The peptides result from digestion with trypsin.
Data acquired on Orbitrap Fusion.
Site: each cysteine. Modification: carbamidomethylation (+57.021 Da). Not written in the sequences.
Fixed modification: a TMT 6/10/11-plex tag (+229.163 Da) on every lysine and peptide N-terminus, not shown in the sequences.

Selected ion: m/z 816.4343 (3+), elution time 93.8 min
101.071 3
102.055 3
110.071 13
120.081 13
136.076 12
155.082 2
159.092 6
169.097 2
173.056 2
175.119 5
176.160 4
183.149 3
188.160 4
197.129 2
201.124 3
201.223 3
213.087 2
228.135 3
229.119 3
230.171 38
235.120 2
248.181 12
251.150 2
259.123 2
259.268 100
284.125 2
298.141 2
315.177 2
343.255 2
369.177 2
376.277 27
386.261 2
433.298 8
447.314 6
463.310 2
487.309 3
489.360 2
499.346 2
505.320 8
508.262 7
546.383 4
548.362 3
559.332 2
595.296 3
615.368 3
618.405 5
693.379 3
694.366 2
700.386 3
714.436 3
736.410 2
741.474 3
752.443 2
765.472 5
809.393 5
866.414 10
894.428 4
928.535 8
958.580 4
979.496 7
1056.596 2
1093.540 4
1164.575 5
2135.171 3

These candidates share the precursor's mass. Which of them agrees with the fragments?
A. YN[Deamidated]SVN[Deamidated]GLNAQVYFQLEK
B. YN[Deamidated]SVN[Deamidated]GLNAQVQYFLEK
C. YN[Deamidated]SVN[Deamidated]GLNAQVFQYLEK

YN[Deamidated]SVN[Deamidated]GLNAQVQYFLEK, labeled B. b and y ion matches: 12 for A, 14 for B and 12 for C.

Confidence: 98%
Assigned peaks: immonium Q 101.071; immonium E 102.055; immonium F 120.081; immonium Y 136.076; whole tag 230.171; y1 376.277; y2-H2O 487.309; y2 505.320; b2 508.262; b3 595.296; y3 618.405; b4 694.366; y4 765.472; b5 809.393; b6 866.414; y5 928.535; b7 979.496; y6 1056.596; b8 1093.540; b9 1164.575